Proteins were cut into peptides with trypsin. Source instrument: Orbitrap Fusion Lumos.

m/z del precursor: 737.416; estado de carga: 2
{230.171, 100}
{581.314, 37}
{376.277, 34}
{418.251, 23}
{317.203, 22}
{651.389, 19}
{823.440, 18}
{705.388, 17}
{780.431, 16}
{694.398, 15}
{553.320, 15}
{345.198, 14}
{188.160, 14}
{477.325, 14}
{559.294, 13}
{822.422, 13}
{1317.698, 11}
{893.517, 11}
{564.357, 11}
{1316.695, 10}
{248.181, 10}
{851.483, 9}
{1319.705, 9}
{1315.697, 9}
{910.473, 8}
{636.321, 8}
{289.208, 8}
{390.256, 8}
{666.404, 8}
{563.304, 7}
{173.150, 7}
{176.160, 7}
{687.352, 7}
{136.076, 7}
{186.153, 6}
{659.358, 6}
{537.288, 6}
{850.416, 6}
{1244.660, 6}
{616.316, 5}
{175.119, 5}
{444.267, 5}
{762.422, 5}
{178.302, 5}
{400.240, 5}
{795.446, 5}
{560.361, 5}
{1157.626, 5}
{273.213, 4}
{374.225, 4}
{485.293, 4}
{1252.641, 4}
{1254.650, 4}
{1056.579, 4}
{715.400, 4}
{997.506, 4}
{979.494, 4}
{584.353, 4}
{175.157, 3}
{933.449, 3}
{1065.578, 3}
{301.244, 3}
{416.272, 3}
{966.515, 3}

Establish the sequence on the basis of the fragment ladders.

The 2+ precursor ion, m/z 737.416, has neutral mass 1472.817 Da.

y series, C-terminal end first, starting from the mass of water plus a proton (19.018):
y1 376.277: +357.259 = K(+229.16)
y2 477.325: +101.048 = T
y3 564.357: +87.032 = S
y4 651.389: +87.032 = S
y5 780.431: +129.042 = E
y6 893.517: +113.086 = L/I
y7 1056.579: +163.062 = Y
y8 1157.626: +101.047 = T
How far from the last y ion to MH+? 316.20 = S with the terminal +229.16

b-ion ladder, read starting at the N-terminus, from a single proton (1.007):
b1 317.203: +316.196 = S with the terminal +229.16
b2 418.251: +101.048 = T
b3 581.314: +163.063 = Y
b4 694.398: +113.084 = L/I
b5 823.440: +129.042 = E
b6 910.473: +87.033 = S
b7 997.506: +87.033 = S
(MH+ - H2O) less the final b ion: 458.31 = a gap that fits K(+229.16) + T (order open)

The matched peptide reads (tmt)-STYIESSTK(tmt) and has a calculated mass of 1472.813 Da. These steps cannot tell L from I.

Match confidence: 99%
Peak annotations: 136.076 (immonium Y) | 230.171 (intact tag) | 289.208 (a1) | 317.203 (b1) | 376.277 (y1) | 390.256 (a2) | 400.240 (b2-H2O) | 418.251 (b2) | 477.325 (y2) | 553.320 (a3) | 563.304 (b3-H2O) | 564.357 (y3) | 581.314 (b3) | 651.389 (y4) | 666.404 (a4) | 694.398 (b4) | 762.422 (y5-H2O) | 780.431 (y5) | 795.446 (a5) | 823.440 (b5) | 893.517 (y6) | 910.473 (b6) | 979.494 (b7-H2O) | 997.506 (b7) | 1056.579 (y7) | 1157.626 (y8)
Another precursor seems to contribute: (tmt)-DVDGAYM(ox)TK(tmt), charge 2, m/z 737.39; its peaks: 444.267 (b2) | 559.294 (b3) | 616.316 (b4) | 687.352 (b5) | 850.416 (b6)